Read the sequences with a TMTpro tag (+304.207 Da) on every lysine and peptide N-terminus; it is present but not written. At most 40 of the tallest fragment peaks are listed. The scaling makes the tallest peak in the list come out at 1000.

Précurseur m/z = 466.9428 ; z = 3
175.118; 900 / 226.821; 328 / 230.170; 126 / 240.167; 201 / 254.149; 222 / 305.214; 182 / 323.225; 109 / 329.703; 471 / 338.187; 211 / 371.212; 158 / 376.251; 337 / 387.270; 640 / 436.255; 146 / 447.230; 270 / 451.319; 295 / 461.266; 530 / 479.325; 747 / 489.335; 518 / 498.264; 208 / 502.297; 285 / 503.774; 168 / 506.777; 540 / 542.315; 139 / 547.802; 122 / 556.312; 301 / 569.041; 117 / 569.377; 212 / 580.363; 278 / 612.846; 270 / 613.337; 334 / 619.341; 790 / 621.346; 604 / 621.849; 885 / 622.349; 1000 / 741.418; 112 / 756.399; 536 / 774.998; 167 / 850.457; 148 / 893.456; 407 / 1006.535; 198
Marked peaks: 175.12 y1+, 387.27 y3+, 502.30 y4+, 329.70 y5++, 376.25 b1+, 489.34 b2+, 741.42 b4+, 371.21 b4++, 506.78 b6++, 556.31 b7++, 756.40 y6-NH3+, 893.46 y7-NH3+, 447.23 y7-NH3++, 1006.54 y8-NH3+, 503.77 y8-NH3++, 498.26 b6-NH3++, 547.80 b7-NH3++, 461.27 prec-NH3+++, 305.21 cleaved tag
Candidate: ALHDRDVIR
Match confidence: confident, 99%
PTMs: only the fixed ones
Calculated mass: 1397.8064 Da
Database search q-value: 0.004
Precursor neutral mass: 1397.807 Da
Peptide ends: one end was not made by the enzyme

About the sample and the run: Cleavage enzyme: trypsin. Run on Orbitrap Fusion Lumos.